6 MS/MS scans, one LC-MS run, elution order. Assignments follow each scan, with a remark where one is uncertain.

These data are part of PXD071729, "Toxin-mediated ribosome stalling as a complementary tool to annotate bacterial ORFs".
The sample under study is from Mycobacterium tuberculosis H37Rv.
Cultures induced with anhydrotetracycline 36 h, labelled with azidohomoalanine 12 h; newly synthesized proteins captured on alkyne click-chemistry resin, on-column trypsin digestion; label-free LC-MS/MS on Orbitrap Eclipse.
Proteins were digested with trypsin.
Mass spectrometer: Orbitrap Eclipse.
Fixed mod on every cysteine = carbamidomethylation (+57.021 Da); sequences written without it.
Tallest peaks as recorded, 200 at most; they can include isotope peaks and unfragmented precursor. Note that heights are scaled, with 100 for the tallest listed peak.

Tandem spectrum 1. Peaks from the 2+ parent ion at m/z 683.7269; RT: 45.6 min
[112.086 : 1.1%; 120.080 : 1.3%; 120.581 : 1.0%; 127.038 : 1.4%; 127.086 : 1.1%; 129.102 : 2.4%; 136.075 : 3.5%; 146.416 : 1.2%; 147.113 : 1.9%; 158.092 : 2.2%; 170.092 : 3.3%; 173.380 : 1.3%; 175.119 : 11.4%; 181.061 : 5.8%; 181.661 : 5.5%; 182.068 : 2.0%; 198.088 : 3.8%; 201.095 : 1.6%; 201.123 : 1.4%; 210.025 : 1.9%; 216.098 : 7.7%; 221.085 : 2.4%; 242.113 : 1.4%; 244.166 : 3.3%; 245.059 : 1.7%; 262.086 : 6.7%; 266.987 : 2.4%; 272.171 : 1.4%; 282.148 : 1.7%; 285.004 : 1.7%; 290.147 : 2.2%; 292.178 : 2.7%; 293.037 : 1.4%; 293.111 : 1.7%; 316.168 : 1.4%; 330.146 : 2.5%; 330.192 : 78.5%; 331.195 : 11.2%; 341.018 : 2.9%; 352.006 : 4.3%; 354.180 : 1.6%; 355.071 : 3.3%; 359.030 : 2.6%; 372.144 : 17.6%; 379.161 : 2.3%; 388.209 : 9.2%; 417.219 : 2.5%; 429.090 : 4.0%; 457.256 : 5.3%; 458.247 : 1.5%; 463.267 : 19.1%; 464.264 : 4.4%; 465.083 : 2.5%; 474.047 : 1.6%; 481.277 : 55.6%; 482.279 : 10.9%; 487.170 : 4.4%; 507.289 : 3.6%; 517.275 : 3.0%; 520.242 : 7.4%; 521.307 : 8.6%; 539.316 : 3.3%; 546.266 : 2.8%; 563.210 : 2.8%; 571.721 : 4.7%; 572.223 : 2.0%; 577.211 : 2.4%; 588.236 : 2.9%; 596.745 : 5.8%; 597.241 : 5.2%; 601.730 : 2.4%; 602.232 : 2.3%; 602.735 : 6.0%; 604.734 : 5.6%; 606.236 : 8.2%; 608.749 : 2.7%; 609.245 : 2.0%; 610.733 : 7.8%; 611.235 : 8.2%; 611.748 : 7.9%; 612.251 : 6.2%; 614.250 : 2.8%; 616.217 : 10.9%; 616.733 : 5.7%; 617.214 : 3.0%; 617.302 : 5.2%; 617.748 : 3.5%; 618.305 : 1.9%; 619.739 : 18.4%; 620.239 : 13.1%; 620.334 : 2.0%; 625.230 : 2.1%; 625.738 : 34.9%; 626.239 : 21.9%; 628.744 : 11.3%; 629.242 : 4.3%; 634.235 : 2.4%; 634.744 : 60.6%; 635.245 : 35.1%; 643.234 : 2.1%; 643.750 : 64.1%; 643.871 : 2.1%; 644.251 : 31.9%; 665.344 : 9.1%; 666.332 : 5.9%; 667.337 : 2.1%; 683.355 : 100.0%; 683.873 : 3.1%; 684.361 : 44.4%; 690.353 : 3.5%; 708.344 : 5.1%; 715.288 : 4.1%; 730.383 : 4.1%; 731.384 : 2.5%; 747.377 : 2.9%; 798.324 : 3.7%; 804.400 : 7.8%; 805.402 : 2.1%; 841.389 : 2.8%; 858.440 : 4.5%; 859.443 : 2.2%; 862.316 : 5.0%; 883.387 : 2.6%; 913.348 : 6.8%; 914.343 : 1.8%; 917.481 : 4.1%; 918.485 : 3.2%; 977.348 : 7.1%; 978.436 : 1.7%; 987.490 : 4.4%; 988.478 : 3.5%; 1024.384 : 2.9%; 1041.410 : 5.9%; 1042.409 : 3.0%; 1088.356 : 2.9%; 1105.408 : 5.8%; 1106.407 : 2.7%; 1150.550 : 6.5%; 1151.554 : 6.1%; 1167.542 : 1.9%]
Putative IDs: unidentified
Neutral mass: 1365.439 Da

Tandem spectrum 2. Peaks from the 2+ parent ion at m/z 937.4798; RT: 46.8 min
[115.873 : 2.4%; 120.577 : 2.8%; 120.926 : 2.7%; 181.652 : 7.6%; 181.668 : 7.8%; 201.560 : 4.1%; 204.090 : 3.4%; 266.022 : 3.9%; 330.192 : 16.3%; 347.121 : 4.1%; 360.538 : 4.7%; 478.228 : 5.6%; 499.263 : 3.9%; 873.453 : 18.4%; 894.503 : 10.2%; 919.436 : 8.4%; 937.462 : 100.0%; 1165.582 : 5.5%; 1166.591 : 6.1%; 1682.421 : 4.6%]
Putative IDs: not identified
Neutral mass: 1872.945 Da

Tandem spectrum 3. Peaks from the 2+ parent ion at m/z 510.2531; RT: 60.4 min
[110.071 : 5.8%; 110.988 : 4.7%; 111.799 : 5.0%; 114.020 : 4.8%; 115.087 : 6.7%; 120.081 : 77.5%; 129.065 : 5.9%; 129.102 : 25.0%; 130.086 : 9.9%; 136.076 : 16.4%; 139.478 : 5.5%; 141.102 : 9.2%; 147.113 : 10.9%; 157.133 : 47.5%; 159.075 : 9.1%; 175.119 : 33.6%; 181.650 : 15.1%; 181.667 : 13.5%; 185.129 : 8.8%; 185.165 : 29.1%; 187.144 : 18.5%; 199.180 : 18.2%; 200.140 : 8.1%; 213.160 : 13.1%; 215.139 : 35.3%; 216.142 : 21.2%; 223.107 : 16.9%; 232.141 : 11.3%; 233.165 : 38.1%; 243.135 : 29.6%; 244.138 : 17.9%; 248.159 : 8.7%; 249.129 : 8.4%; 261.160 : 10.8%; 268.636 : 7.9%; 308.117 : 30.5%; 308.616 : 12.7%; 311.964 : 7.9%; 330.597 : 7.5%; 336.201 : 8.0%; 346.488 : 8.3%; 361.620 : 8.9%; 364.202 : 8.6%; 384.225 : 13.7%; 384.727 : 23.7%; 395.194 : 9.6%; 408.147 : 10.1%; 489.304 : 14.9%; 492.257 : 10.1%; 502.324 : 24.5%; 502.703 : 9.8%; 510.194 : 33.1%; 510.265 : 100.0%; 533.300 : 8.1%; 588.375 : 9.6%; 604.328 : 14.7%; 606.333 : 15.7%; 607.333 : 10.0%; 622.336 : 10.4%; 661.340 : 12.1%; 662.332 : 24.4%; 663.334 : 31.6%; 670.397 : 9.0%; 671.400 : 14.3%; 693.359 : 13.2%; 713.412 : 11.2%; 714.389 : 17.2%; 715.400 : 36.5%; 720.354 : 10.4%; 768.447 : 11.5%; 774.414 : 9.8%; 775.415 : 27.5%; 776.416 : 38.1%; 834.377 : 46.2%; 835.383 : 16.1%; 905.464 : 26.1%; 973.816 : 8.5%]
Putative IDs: none found
Neutral mass: 1018.492 Da

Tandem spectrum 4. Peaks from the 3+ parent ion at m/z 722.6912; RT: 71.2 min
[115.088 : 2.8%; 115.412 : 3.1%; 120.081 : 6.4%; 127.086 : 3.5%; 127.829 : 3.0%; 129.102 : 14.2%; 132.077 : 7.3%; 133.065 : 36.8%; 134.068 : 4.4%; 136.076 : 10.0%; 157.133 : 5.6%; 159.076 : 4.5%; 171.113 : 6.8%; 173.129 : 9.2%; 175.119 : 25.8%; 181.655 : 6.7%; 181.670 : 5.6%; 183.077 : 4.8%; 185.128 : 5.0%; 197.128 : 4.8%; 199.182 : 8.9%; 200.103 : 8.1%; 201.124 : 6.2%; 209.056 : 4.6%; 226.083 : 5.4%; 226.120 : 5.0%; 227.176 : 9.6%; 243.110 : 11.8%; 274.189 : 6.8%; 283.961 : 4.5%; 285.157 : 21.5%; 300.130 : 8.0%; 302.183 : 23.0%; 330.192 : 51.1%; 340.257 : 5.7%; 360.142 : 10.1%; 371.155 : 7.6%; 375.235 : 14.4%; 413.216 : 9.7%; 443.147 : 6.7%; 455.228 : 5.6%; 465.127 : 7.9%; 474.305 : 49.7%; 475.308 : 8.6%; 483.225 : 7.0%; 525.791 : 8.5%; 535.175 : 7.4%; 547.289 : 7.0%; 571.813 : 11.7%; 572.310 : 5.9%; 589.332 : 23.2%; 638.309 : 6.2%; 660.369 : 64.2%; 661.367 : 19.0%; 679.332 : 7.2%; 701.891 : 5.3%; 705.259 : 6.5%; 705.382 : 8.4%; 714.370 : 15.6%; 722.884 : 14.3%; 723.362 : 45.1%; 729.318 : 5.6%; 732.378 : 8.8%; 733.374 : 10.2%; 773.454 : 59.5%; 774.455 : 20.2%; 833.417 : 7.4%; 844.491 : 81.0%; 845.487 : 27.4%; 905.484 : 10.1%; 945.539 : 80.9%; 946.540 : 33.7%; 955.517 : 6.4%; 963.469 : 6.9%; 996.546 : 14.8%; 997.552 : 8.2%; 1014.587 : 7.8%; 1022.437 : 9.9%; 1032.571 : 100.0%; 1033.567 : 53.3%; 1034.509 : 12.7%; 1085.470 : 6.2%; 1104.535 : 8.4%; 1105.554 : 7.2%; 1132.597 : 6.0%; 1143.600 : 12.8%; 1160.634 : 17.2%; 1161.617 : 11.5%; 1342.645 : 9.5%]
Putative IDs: no peptide assigned
Neutral mass: 2165.052 Da
A peptide near this m/z would explain some peaks: LGNQSTALADVSIR, 2+, precursor 722.89. Ions: b2 171.113, y1 175.119, b3 285.157, y3 375.235, b4 413.216, y4 474.305, y5 589.332, y6 660.369, y7 773.454, y8 844.491, y9 945.539, y10 1032.571, y11 1160.634

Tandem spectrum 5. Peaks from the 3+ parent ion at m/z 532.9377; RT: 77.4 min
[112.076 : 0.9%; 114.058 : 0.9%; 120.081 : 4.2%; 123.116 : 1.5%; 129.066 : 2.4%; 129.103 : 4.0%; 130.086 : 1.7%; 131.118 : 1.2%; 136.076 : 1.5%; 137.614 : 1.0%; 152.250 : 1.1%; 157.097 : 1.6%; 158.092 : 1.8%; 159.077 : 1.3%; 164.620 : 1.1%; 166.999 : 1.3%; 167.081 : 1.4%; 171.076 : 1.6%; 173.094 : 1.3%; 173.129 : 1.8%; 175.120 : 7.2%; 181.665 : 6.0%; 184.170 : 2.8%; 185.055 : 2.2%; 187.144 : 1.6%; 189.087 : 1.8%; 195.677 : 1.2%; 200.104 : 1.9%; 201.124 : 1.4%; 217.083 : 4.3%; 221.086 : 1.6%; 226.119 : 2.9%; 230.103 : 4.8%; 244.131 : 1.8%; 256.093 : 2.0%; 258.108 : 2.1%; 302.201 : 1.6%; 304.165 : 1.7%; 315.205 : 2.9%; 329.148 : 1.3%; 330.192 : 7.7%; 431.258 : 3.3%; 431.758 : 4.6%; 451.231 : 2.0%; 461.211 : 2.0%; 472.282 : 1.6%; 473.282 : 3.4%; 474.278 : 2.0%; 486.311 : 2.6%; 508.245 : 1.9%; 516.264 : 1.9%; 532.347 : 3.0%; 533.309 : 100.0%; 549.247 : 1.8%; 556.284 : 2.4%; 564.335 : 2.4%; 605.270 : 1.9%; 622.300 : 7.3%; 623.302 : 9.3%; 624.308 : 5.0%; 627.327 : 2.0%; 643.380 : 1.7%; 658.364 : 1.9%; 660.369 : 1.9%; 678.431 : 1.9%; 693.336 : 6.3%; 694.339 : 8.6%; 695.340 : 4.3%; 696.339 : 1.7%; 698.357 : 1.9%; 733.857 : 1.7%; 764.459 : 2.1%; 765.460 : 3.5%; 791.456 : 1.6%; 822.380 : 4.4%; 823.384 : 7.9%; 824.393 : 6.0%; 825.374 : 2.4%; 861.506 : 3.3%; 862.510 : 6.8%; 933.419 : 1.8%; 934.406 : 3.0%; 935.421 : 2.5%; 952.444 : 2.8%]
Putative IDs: none found
Neutral mass: 1595.791 Da

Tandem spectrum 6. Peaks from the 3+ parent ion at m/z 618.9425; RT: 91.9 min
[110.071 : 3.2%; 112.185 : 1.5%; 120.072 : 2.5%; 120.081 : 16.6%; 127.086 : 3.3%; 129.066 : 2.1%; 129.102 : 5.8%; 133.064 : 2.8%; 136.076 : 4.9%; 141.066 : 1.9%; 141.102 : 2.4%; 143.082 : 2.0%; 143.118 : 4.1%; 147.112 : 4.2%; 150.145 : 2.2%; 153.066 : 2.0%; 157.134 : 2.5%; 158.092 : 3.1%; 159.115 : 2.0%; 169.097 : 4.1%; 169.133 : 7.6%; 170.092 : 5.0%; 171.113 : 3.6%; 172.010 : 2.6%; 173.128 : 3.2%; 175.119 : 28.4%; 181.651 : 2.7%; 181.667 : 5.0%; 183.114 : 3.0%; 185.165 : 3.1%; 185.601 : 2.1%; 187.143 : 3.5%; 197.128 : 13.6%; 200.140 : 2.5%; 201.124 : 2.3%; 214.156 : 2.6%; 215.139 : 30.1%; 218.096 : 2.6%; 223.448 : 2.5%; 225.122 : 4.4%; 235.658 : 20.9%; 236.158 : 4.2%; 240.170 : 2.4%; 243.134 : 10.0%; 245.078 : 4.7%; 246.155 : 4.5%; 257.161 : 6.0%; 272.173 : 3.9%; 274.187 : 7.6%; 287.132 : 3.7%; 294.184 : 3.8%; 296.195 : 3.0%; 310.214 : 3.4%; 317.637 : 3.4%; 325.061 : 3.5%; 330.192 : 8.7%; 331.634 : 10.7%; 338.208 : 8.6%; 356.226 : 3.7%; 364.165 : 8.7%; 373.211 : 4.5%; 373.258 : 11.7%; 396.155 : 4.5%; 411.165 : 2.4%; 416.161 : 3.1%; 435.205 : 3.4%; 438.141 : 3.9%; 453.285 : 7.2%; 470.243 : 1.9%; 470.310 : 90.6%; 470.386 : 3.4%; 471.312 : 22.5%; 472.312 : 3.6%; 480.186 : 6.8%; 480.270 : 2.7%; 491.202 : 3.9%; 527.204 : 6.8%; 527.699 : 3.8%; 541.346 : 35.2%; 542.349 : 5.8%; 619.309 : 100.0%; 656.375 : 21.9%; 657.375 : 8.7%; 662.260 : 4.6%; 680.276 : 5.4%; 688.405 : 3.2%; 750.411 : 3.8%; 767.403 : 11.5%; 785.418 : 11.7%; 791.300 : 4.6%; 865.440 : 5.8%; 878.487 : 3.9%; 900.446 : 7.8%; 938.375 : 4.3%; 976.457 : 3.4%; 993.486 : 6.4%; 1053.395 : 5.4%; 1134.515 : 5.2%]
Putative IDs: not identified
Neutral mass: 1853.806 Da